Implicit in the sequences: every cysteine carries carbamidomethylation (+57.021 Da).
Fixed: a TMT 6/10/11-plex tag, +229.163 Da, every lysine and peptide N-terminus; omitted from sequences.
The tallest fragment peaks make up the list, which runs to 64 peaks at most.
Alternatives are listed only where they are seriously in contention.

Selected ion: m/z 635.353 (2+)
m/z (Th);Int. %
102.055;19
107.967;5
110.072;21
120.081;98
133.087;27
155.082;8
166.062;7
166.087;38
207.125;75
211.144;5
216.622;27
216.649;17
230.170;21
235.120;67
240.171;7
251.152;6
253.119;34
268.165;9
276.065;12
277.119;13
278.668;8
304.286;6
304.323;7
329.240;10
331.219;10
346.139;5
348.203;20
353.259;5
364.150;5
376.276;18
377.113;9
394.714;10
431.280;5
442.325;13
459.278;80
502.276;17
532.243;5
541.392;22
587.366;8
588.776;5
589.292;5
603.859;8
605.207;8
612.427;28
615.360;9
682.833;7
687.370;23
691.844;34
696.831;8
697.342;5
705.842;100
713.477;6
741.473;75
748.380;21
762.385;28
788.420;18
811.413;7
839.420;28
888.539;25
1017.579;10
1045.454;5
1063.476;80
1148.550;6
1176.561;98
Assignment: VIVAEFESF 99%
Formula: C58[13C]4H93N10[15N]O17
Calculated monoisotopic mass: 1268.6855 Da
Backbone bonds with an ion: 8 of 8
Residues whose order the peaks leave open: none
Fragment assignments: 166.087 [y1], 253.119 [y2], 329.240 [b1], 442.325 [b2], 541.392 [b3], 612.427 [b4], 741.473 [b5], 888.539 [b6], 1017.579 [b7], 364.150 [y3-H2O], 713.477 [a5], 102.055 [immonium E], 120.081 [immonium F], 230.170 [cleaved tag]

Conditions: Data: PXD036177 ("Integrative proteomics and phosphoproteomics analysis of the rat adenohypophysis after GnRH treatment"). This sample is of Rattus norvegicus origin. The protease here was trypsin. Tandem mass spectra were obtained on Q Exactive HF by means of HCD fragmentation.